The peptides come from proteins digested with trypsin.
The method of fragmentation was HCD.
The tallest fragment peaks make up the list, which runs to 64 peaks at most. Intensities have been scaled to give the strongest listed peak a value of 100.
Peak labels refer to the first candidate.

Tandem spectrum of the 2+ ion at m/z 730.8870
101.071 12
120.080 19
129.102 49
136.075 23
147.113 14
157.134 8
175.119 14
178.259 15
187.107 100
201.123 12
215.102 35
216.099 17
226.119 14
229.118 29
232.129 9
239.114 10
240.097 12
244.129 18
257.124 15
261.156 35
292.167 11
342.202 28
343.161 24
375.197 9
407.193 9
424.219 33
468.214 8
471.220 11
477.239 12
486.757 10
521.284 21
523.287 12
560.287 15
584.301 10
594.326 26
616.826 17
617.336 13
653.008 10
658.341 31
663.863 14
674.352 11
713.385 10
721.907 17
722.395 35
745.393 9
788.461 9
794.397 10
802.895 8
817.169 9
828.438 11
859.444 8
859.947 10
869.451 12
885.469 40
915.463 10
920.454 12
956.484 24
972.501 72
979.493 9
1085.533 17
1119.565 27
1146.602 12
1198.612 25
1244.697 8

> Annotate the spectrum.
  175.119 y1 +R
  521.284 y5
  658.341 y6 +H
  828.438 y8 +VA
  885.469 y9 +G
  972.501 y10 +S
  486.757 y10 2+
  1119.565 y11 +F
  560.287 y11 2+
  616.826 y12 2+ +L
  674.352 y13 2+ +D
  229.118 b2 +LD
  342.202 b3 +L
  979.493 b10-H2O
  201.123 a2
  226.119 int(SGV-H2O)
  244.129 int(SGV)
  120.080 Imm-F

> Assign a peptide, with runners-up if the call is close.
LDLFSGVAHGFAAR (confidence 0.99)

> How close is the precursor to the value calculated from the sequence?
Theoretical m/z = 730.8859, thus error = +1.5 ppm.